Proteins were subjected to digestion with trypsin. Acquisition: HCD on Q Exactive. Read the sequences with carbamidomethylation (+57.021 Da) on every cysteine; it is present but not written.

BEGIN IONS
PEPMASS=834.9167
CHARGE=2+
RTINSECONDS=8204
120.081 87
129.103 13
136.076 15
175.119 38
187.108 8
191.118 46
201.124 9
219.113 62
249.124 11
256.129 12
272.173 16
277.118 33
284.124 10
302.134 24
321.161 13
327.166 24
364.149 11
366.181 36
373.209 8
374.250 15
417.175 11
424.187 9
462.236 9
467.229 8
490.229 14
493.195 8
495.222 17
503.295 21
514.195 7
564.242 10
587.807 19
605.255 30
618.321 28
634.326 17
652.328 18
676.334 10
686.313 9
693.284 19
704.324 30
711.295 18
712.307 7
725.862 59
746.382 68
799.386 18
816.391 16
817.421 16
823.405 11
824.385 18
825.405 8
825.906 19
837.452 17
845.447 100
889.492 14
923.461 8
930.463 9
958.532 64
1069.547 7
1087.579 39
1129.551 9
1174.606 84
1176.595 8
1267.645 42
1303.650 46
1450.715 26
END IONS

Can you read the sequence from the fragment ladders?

Neutral precursor mass: 1667.819 Da, from m/z 834.9167 at charge 2+.

For the y series, read from the C-terminus and start from water plus a proton (19.018):
y1 175.119: +156.101 = R
y3 374.250: +199.131 = a gap (could be A + K, in either order)
y4 503.295: +129.045 = E
y5 618.321: +115.026 = D
y6 746.382: +128.061 = Q
y7 845.447: +99.065 = V
y8 958.532: +113.085 = L/I
y9 1087.579: +129.047 = E
y10 1174.606: +87.027 = S
y11 1303.650: +129.044 = E
y12 1450.715: +147.065 = F
Last y ion to whole peptide (MH+): 218.11 = a gap (could be A + F, in either order)

Beginning at a proton (1.007), read the b ions from the N-terminus:
b2 219.113: +218.106 = a gap (could be A + F, in either order)
b3 366.181: +147.068 = F
b4 495.222: +129.041 = E
b6 711.295: +216.073 = a gap (could be D + T, or E + S, in either order)
b7 824.385: +113.090 = L/I

That gives [218.106]FESELVQDE[199.131]R; these steps do not settle the rest. I and L are not distinguished.

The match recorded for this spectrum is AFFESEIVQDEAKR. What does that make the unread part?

The gap of 218.106 is AF, calculated 218.106.
The gap of 199.131 is AK, calculated 199.132.
The peptide's calculated mass is 1667.816 Da.

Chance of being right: 99%
Peak assignments:
845.447  y7
120.081  Imm-F
1174.606  y10
746.382  y6
958.532  y8
219.113  b2
725.862  y12++
1303.650  y11
191.118  a2
1087.579  y9
175.119  y1
366.181  b3
277.118  int. FE
618.321  y5
1450.715  y12
503.295  y4
693.284  b6-H2O
825.906  precursor-H2O++
587.807  y10++
652.328  y11++
824.385  b7
711.295  b6
495.222  b4
374.250  y3
249.124  int. FE-CO
364.149  int. FES
564.242  b5-H2O
424.187  int. FFE
493.195  int. FESE
467.229  a4